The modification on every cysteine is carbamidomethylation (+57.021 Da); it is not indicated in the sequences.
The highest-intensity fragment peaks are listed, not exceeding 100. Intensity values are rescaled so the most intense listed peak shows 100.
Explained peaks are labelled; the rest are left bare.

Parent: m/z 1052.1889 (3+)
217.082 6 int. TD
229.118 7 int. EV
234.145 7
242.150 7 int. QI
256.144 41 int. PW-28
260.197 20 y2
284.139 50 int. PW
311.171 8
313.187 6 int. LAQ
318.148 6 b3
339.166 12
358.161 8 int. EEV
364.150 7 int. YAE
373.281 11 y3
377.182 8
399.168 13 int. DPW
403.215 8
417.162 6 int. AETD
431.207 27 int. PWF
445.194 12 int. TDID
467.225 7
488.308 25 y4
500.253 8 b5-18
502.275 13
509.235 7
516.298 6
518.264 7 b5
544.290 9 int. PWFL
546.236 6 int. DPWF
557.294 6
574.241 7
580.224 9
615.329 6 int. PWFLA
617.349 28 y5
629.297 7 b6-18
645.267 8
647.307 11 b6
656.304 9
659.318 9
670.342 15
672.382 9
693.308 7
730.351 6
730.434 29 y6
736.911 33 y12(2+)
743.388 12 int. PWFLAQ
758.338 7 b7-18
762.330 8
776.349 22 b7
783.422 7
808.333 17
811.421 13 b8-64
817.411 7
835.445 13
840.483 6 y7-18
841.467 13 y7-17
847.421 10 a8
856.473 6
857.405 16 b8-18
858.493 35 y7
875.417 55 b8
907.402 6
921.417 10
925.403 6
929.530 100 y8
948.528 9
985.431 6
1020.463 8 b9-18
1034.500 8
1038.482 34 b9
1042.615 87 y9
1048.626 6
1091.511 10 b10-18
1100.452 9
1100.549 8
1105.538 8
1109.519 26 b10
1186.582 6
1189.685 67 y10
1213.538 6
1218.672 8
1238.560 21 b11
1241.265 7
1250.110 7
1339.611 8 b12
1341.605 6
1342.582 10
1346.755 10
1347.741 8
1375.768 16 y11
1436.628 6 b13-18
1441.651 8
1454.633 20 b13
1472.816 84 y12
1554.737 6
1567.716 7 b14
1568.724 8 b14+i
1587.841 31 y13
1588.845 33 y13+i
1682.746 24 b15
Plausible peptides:
* LGM[Oxidation]SLEEVYAETDIDPWFLAQIEDIIK (99%)
Modifications: oxidation on M3; Chemical formula: C144H220N30O47S; Calculated mass: 3153.5468 Da; Mass error: -0.6 ppm; Cleavages seen: 22 of 26; Protein match: Carbamoyl phosphate synthase large chain (carB2, Q0K8Y0); Observed mass: 3153.545 Da; Residues the ladder does not order: L1-M3, S4-L5, I26-K27

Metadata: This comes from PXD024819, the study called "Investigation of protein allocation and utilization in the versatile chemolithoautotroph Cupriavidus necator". Taxonomy: Cupriavidus necator H16. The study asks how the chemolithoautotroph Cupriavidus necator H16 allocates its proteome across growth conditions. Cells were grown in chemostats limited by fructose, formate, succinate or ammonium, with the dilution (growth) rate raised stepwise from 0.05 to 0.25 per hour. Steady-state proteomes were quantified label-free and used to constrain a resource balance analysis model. Sample details: strain: H16 (DSM 428); genome: GCA_000009285.2; material: whole cells; setting: chemostat steady state; medium: minimal medium, ammonium limitation (fructose carbon source); dilution rate: 0.20 per hour. Protein cleavage by trypsin. Instrument: Q Exactive HF, HCD.